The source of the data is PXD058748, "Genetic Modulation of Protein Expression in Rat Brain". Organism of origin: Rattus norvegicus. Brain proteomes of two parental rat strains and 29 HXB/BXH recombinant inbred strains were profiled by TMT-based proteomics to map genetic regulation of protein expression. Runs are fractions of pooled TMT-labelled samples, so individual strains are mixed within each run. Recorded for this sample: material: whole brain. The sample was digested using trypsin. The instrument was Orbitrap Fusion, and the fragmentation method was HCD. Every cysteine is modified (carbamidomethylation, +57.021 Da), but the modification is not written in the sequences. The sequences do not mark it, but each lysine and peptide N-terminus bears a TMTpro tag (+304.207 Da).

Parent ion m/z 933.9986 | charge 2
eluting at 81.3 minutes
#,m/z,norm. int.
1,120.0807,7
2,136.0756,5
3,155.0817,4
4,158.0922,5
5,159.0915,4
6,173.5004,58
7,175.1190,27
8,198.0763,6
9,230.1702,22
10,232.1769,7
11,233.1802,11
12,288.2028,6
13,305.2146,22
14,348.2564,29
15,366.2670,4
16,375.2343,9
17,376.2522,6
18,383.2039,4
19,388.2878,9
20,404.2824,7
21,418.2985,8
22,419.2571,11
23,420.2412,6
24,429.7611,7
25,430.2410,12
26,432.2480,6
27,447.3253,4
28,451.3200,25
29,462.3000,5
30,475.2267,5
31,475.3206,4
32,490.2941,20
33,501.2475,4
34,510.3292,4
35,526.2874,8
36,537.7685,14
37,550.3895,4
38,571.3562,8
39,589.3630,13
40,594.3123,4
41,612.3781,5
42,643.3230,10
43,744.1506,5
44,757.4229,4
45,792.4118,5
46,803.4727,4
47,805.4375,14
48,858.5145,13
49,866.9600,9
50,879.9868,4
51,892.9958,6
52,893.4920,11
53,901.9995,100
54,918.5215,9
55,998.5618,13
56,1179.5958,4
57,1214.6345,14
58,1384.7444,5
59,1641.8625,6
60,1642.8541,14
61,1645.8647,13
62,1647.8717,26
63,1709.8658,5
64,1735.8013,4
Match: NAVSELQGELM[Oxidation]SIR, probability 0.99
Mods: oxidation on M11; Formula: C72[13C]7H136N20[15N]2O27S; Calculated monoisotopic mass: 1865.9842 Da; Explained intensity: 39%; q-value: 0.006; Source protein: Ecotropic viral integration site 5 (Evi5, A0A8I5ZM01); Measured neutral mass: 1865.983 Da; Order taken from the database: S4-E5, Q7-M11
Explained peaks: p-64(2+) 902.00, y1 175.12, tag ion 305.21, b2 490.29, b5 805.44, b9-18 1214.63, b3 589.36, y9-64 998.56, b1 419.26, b6 918.52, y3 375.23, b3-18 571.36, y2 288.20, a2 462.30, y13-64 1384.74, y1-17 158.09, y7-64 757.42